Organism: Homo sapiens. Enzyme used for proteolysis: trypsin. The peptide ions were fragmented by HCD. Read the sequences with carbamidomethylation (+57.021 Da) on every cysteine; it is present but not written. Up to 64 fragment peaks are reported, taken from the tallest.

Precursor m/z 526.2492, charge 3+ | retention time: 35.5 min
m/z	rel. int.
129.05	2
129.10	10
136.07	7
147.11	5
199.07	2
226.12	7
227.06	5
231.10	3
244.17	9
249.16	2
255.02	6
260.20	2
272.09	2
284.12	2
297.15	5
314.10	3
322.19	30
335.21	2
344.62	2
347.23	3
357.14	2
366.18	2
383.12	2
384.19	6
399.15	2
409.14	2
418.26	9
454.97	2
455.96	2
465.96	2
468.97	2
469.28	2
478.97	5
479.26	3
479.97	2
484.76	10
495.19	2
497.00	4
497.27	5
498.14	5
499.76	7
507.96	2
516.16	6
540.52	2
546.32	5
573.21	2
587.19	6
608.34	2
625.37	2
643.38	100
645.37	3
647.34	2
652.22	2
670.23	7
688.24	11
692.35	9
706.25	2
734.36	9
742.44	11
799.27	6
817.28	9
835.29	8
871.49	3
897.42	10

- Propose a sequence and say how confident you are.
  1) EDSSDATQ[Deamidated]VPQASLK 0.99

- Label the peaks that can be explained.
  129.10 -> y1-18, 147.11 -> y1, 226.12 -> PQ internal, 227.06 -> b2-18, 231.10 -> TQ[Deamidated] internal, 260.20 -> y2, 297.15 -> PQA internal, 314.10 -> b3-18, 322.19 -> y6^2, 347.23 -> y3, 384.19 -> PQAS internal, 418.26 -> y4, 497.27 -> PQASL internal, 516.16 -> b5-18, 546.32 -> y5, 587.19 -> b6-18, 625.37 -> y6-18, 643.38 -> y6, 688.24 -> b7-18, 706.25 -> b7, 742.44 -> y7, 817.28 -> b8-18, 835.29 -> b8, 871.49 -> y8

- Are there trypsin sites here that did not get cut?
  Missed cleavages: none.

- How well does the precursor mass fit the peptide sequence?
  Theory gives m/z 526.2494; the error is then -0.4 ppm.